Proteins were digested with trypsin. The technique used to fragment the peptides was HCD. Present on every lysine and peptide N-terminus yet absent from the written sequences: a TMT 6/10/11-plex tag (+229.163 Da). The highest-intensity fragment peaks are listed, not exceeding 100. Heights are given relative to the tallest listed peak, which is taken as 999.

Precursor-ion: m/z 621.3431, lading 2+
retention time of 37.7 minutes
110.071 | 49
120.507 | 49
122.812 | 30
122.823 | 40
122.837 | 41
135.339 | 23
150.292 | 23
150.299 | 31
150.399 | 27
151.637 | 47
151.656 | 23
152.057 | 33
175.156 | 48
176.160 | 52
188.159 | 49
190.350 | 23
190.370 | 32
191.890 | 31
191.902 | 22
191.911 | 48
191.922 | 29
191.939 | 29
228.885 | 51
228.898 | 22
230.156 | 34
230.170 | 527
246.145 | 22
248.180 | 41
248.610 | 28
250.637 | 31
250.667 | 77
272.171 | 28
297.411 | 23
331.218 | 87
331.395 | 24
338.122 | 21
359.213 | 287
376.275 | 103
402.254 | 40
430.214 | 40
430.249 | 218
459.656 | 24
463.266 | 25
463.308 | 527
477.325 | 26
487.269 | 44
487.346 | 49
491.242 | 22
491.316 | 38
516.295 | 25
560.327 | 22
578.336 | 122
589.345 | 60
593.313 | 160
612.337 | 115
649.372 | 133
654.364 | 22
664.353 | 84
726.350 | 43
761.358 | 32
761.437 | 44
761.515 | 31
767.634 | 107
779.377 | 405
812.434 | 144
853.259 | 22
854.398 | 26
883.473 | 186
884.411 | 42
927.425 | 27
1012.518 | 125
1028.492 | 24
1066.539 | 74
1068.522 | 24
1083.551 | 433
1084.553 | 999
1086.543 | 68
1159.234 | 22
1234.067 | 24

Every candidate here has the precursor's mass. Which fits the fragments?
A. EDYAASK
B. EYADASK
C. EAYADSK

Candidate C.

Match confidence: 99%
Fragment matches: {"230.170": "cleaved tag", "331.218": "a1", "359.213": "b1", "376.275": "y1", "402.254": "a2", "430.249": "b2", "463.308": "y2", "560.327": "y3-H2O", "578.336": "y3", "593.313": "b3", "612.337": "precursor-H2O++", "649.372": "y4", "664.353": "b4", "779.377": "b5", "812.434": "y5", "883.473": "y6"}